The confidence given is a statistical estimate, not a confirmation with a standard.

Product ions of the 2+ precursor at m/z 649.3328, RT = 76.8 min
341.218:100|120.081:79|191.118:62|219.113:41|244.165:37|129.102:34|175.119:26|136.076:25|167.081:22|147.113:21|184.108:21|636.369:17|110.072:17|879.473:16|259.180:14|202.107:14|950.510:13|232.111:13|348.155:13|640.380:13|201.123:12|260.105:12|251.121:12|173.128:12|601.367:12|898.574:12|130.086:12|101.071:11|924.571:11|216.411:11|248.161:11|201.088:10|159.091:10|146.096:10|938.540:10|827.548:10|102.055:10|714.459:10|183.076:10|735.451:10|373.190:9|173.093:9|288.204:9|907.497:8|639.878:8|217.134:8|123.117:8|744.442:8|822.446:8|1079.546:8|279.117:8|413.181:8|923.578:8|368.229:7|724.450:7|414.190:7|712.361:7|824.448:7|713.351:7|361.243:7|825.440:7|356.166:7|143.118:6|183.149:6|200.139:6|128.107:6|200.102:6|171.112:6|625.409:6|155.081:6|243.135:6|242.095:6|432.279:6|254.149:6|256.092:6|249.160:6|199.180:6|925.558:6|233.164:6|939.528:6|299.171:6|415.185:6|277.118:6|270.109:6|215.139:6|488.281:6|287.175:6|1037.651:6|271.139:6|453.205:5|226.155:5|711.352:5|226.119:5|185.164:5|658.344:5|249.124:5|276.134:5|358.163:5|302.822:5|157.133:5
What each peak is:
- 120.081: immonium F
- 191.118: a2
- 219.113: b2
- 129.102: y1-H2O
- 147.113: y1
- 636.369: y6
- 879.473: y8
- 950.510: y9
- 348.155: b3
- 130.086: y1-NH3
- 248.161: y2
- 159.091: immonium W
- 102.055: immonium E
- 822.446: y7
- 1079.546: y10
- 361.243: y3
- 432.279: y4
- 276.134: int. GFA
Top hit: AFEAGWGFALTK [near certain]
Theoretical neutral mass: 1296.6503 Da | Mass error: +0.6 ppm | Backbone bonds with an ion: 9 of 11 | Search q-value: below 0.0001 | Protein match: Dihydropyrimidine dehydrogenase [NADP(+)] (Dpyd, Q8CHR6) | Protein positions: 563-574 | Order taken from the database: A1-F2, G7-F8

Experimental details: This one is from Mus musculus. Sample details: strain: C57BL/6; material: jejunum enterocytes. Digestion protease: trypsin. Fragmentation technique: HCD.